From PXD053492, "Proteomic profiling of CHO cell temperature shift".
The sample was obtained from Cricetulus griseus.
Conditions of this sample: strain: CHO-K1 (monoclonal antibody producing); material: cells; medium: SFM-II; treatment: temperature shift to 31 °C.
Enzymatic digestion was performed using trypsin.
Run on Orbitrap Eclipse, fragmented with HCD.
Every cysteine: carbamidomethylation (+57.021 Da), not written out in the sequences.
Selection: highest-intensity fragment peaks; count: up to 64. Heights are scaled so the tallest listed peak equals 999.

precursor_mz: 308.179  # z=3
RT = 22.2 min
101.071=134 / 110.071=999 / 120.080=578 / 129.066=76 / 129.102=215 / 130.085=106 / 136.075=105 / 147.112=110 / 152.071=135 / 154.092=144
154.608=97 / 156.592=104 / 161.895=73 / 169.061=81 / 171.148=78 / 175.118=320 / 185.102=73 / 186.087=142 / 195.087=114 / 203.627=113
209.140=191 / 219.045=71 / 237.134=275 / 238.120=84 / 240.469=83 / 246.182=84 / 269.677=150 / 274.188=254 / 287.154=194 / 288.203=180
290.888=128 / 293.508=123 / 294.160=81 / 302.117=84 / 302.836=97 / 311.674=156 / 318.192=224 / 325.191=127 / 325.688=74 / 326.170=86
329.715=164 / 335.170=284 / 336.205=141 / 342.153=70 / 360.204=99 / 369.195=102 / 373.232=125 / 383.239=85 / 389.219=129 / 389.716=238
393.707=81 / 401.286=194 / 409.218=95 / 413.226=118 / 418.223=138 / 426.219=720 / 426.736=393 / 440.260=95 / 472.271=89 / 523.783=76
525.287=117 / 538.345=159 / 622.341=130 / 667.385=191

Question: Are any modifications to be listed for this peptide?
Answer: None.

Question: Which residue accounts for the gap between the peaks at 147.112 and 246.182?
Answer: Gap: 99.070 | Match: valine (V) | Residue mass: 99.068

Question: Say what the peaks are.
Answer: 147.112 = y1, 246.182 = y2, 383.239 = y3, 440.260 = y4, 237.134 = b2, 336.205 = b3, 129.102 = y1-H2O, 130.085 = y1-NH3, 318.192 = b3-H2O, 209.140 = a2, 342.153 = int. FGH, 110.071 = immonium H, 120.080 = immonium F

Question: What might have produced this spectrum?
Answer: HVVFGHVK
ID confidence: probable, 85%
Other candidates: QGAQHLLR (unlikely, 10%)
Different peptides fit this precursor.
Apparently also in the isolation window: M[Oxidation]GPPVGGHR (3+, m/z 308.49): 175.118 = y1, 302.117 = b3, 426.219 = y4, 525.287 = y5, 622.341 = y6